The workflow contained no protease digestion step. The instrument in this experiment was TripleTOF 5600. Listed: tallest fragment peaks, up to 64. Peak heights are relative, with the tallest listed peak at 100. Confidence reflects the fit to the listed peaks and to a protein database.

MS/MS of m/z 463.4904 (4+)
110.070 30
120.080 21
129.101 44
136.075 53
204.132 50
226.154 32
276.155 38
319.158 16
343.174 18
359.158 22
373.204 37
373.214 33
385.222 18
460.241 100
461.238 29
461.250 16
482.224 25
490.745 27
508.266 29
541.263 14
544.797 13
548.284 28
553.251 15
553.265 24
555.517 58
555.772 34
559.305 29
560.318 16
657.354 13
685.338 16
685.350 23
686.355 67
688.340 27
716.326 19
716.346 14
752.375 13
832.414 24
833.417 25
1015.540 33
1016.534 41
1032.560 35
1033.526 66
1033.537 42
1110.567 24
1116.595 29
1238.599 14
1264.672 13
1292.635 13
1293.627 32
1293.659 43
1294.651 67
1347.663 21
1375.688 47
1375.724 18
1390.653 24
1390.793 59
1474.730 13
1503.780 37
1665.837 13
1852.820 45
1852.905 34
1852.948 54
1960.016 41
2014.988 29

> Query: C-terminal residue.
Residue: glutamate (E).

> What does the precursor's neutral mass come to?
Take the m/z, subtract 1.00728, multiply what remains by 4, and you get 1849.932 Da.

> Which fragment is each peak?
- y2 +KE, 276.155
- y3 +P, 373.204
- y4 +S, 460.241
- y5 +V, 559.305
- b3 +RVE, 385.222
- b4 +Y, 548.284
- b5 +H, 685.338
- b5^2, 343.174
- b6 +F, 832.414
- b10, 1292.635
- b2-17^2, 120.080
- int LSPY, 461.238
- immonium H, 110.070
- immonium Y, 136.075
- b6 iso1, 833.417

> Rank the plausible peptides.
RVEYHFLSPYVSPKE
Probability correct: 0.99

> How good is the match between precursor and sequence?
theoretical_mz=463.4913; error=-2.0 ppm.

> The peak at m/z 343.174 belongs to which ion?
The annotation at m/z 343.174 is b5^2, which stands for the first 5 residues (RVEYH), charge 2+.

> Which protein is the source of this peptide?
Transferrin receptor protein 1 (TFRC, P02786), residues 680 to 694.

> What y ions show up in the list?
y2, y3, y4 and y5.